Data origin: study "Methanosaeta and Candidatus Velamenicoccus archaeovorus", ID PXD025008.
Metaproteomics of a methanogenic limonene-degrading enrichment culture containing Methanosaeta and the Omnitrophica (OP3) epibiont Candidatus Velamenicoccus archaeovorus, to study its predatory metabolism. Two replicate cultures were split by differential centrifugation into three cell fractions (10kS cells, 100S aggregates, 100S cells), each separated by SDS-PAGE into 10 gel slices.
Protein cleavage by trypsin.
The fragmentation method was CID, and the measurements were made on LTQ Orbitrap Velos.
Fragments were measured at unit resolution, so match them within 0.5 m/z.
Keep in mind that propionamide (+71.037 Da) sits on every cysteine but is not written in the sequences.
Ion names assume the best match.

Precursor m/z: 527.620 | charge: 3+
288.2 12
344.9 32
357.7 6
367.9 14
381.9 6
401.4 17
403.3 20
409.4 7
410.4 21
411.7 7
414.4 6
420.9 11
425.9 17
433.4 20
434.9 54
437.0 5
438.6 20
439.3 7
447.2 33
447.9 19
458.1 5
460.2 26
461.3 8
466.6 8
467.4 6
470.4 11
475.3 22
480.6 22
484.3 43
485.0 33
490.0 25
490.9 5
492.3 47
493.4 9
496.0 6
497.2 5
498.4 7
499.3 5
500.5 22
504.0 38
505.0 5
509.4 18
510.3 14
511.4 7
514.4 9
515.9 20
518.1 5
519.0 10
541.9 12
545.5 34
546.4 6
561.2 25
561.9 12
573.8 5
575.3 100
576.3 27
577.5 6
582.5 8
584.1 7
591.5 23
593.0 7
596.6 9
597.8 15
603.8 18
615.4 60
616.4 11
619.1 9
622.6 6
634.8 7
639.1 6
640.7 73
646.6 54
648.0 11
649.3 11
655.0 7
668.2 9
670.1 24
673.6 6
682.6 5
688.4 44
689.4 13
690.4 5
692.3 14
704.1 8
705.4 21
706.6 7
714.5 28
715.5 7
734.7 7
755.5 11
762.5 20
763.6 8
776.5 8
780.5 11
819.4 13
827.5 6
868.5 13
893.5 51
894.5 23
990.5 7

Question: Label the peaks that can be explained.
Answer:
y4	460.2
y5	575.3
y6	688.4
y7	819.4
y7²⁺	410.4
b7	762.5
b7²⁺	381.9
b8	893.5
b8²⁺	447.2
b9²⁺	504.0
b10²⁺	561.2
b11²⁺	619.1
b13²⁺	704.1
b4-H2O	403.3
y6²⁺ or y3	344.9
b6 or y11²⁺	649.3
y4 isotope	461.3
y5 isotope	576.3
y6 isotope	689.4
b7 isotope	763.6
b8 isotope	894.5

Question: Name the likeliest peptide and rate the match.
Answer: IGIHEVLMIDDAVR, very high, 99%

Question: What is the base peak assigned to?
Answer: The signal at m/z 575.3 corresponds to y5, namely the last 5 residues (DDAVR), charge 1+.